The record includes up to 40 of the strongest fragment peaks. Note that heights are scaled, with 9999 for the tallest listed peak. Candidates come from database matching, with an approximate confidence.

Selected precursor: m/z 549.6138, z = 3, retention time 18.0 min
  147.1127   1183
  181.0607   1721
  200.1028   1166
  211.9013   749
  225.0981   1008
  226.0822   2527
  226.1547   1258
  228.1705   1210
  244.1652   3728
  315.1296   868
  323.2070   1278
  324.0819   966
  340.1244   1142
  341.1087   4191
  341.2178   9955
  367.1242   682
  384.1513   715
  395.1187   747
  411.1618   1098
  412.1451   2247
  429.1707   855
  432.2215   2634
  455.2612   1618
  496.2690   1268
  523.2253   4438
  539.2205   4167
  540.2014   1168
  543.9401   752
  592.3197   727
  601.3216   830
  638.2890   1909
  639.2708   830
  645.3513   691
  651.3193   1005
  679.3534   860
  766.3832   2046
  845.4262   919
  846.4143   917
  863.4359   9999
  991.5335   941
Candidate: QNDAQVKPSSHNPPK
Match confidence: 0.99
Alternative assignments: none
Calculated monoisotopic mass: 1645.8172 Da | Explained intensity: 91% | Bonds covered: 11 of 14 | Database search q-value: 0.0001 | Protein match: E3 ubiquitin-protein ligase UHRF2 (Uhrf2, Q7TMI3) | Residues: 85-99 | Organism: Mus musculus | Measured neutral mass: 1645.820 Da
Interpreted peaks: y_8 = 863.4359, y_3 = 341.2178, internal-PSSHN = 523.2253, b_3-17 = 341.1087, b_5-18 = 539.2205, y_2 = 244.1652, y_8^2+ = 432.2215, b_2-17 = 226.0822, b_4-17 = 412.1451, y_7 = 766.3832, b_6-18 = 638.2890, y_4 = 455.2612, y_3-18 = 323.2070, y_9^2+ = 496.2690, y_2-18 = 226.1547, internal-VK = 228.1705, y_1 = 147.1127, b_5-17 = 540.2014, internal-AQ = 200.1028, b_3-18 = 340.1244, b_4-18 = 411.1618, b_2-18 = 225.0981, y_9 = 991.5335, y_8-18 = 845.4262, y_8-17 = 846.4143, internal-DAQ = 315.1296, y_6 = 679.3534, b_4 = 429.1707, y_11-17^2+ = 601.3216, b_6-17 = 639.2708, precursor-17^3+ = 543.9401, y_5 = 592.3197, y_12^2+ = 645.3513

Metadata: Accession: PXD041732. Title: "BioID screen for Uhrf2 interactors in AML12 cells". Sample organism: Mus musculus. The sample: strain: AML12; material: hepatocyte cell line cells; genotype: doxycycline-inducible Uhrf2-BioID; treatment: doxycycline + MG-132; dose: doxycycline 10 ug/ml, MG-132 5 uM; medium: DMEM, 10% FBS, 1% penicillin/streptomycin, 50 uM biotin; extract: streptavidin pull-down of biotinylated proteins. The peptides come from proteins digested with trypsin. Spectrometer: Q Exactive HF.